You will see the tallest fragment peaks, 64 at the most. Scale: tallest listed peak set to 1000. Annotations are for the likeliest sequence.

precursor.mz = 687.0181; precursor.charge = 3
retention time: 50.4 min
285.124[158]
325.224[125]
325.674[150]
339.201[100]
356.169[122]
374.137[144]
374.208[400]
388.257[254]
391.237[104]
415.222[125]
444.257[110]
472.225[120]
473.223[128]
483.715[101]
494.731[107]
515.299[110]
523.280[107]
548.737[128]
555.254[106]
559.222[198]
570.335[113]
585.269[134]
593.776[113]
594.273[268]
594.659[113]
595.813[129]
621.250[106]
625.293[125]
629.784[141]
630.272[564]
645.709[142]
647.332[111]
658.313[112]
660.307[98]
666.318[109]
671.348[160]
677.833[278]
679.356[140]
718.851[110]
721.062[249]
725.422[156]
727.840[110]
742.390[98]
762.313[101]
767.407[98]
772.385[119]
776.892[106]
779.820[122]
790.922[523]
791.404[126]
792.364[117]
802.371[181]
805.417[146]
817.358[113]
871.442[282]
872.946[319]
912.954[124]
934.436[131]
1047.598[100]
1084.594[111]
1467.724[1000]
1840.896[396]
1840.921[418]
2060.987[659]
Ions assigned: [(388.257, "y4"), (677.833, "y13^2"), (1467.724, "y14 +I"), (790.922, "y15^2 +L"), (1840.921, "y17 +PY"), (548.737, "y10-NH3^2"), (912.954, "b17-NH3^2"), (374.208, "int PYL")]
Proposed sequence: FAPYLIAGIQHGC(cam)QDIGAK
Est. probability: 0.90
Not ruled out: none
Mods: carbamidomethylation on C13
Molecular formula: C93H143N25O26S
Precursor error: -1.6 ppm
Bond coverage: 5 of 18
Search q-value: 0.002
Observed mass: 2058.032 Da
Order not fixed by the main ion series: F1-A2, P3-Y4, A7-D15, I16-K19

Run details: The digest was prepared with trypsin. Instrument | timsTOF Pro.